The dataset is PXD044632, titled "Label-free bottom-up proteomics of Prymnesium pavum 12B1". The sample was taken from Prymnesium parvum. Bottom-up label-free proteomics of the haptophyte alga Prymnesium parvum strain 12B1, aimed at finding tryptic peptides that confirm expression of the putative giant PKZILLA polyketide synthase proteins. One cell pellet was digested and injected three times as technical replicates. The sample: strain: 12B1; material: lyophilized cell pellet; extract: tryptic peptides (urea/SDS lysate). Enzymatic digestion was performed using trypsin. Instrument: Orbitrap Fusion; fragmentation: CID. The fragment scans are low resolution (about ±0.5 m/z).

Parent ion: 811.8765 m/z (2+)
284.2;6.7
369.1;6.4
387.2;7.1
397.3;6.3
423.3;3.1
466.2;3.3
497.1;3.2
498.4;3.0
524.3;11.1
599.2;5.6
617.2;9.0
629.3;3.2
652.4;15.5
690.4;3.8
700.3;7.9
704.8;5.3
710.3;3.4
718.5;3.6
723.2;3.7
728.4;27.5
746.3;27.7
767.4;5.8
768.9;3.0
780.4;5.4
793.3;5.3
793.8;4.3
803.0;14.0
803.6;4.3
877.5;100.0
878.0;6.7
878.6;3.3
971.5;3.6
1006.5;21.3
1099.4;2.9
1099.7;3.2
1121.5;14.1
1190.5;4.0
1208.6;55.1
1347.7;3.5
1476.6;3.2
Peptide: VDSISDEPGAQTFEK 99%
Calculated mass: 1621.7471 Da; Precursor error: -5.4 ppm; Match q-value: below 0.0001; Neutral mass: 1621.738 Da; Order not fixed by the main ion series: V1-D2, S3-I4, G9-A10
Peak assignments:
- 423.3: y3
- 524.3: y4
- 652.4: y5
- 780.4: y7
- 877.5: y8
- 1006.5: y9
- 1121.5: y10
- 1208.6: y11
- 704.8: y13^2
- 617.2: b6
- 746.3: b7
- 971.5: b10
- 1099.4: b11
- 1347.7: b13
- 1476.6: b14
- 1190.5: y11-H2O
- 284.2: b3-H2O
- 397.3: b4-H2O
- 599.2: b6-H2O
- 728.4: b7-H2O
- 387.2: a4
- 803.0: parent-H2O^2